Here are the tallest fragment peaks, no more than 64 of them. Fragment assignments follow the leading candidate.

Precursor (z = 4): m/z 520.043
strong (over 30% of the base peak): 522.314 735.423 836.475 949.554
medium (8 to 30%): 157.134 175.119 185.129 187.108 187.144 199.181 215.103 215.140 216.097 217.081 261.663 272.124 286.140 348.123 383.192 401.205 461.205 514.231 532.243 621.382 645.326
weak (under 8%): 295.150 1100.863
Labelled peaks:
ion	m/z
a2	157.134
y1	175.119
b2	185.129
internal VD-CO	187.108
internal LT-CO	187.144
internal VD	215.103
internal LT	215.140
internal TN	216.097
internal SE	217.081
y4++	261.663
internal VDG	272.124
internal DGI	286.140
y2-NH3	295.150
internal SEM	348.123
internal ALSE	401.205
internal LSEM	461.205
y4	522.314
y5	621.382
b6	645.326
y6	735.423
y7	836.475
y8	949.554
Call: IALSEMVVDGILTNVPLHR
Probability correct: 0.90
Lower-ranked matches: none found
Elemental formula: C92H157N25O27S | Monoisotopic mass: 2076.1401 Da | Share of listed intensity explained: 91% | From protein: Biotin carboxylase (accC, Q1LIT9) | Residues: 426-444 | Organism: Cupriavidus metallidurans | Precursor neutral mass: 2076.143 Da

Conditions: This one is from Cupriavidus metallidurans CH34. Sample details: medium: Tris-buffered mineral salt medium with sodium gluconate. Proteins were cut into peptides with trypsin. Instrument: Orbitrap Exploris 480 (fragmentation by HCD).